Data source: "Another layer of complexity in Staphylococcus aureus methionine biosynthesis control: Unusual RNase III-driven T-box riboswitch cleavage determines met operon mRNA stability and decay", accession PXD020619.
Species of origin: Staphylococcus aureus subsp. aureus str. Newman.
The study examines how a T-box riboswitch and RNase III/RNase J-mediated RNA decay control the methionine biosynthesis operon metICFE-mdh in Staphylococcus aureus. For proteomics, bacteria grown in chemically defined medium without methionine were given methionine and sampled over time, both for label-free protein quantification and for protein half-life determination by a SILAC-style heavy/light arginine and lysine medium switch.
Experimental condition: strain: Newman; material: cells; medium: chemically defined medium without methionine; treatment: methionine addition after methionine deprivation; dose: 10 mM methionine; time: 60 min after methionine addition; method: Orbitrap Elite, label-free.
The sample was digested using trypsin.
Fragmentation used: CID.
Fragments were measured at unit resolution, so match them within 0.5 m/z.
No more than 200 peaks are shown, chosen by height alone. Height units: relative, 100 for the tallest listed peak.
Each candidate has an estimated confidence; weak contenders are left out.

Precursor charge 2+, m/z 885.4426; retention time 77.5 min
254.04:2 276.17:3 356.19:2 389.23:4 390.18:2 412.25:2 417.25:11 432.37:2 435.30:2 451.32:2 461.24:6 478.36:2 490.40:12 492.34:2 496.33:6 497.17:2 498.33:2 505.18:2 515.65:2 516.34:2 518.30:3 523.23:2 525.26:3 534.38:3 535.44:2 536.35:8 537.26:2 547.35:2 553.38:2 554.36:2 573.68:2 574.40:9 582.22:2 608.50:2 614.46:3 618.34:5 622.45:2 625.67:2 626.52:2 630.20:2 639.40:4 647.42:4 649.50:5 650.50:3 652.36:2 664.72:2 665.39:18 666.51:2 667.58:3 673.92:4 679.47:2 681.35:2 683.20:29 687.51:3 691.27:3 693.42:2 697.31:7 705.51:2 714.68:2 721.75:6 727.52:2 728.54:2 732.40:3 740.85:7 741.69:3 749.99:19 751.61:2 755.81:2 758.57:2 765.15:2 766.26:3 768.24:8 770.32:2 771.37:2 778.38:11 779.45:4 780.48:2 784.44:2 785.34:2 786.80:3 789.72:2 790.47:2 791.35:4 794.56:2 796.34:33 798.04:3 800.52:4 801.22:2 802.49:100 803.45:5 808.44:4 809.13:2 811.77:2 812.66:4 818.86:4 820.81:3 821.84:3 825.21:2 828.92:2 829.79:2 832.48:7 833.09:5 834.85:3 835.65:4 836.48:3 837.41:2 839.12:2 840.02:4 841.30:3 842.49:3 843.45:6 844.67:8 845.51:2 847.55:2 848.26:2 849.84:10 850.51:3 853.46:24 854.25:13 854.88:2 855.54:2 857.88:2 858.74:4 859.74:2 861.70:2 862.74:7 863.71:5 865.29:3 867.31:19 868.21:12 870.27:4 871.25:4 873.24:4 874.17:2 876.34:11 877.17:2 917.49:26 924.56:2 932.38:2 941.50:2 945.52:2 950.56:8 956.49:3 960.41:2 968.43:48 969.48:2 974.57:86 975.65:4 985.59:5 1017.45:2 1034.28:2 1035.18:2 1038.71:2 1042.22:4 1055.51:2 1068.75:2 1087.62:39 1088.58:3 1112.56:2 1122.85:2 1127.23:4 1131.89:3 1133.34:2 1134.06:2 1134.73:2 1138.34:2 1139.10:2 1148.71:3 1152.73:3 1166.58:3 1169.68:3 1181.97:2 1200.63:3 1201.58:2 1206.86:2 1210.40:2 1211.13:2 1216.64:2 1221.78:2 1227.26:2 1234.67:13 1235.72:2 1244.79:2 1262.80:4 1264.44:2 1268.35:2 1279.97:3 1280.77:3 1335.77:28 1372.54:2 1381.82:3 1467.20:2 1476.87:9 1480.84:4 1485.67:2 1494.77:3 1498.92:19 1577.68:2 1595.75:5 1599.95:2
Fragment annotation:
276.17 → y2
389.23 → y3
417.25 → b3-H2O
490.40 → y4
518.30 → b4-H2O
536.35 → b4
537.26 → b4 isotope
665.39 → b5-H2O
666.51 → b5-H2O isotope
683.20 → b5
749.99 → y13 2+
778.38 → b6-H2O
779.45 → b6-H2O isotope
796.34 → b6
802.49 → y7
803.45 → y7 isotope
853.46 → b7
876.34 → precursor-H2O 2+
917.49 → y8
950.56 → b8-H2O
956.49 → y9-H2O
968.43 → b8
969.48 → b8 isotope
974.57 → y9
975.65 → y9 isotope
1087.62 → y10
1088.58 → y10 isotope
1234.67 → y11
1235.72 → y11 isotope
1335.77 → y12
1476.87 → b13-H2O
1480.84 → y13-H2O
1494.77 → b13
1498.92 → y13
1595.75 → b14
Possible identities:
* [+57.0215]-ITYTM[+15.9949]IGDPSQTITR: 80%
* none of these: 20%
Neutral mass: 1768.871 Da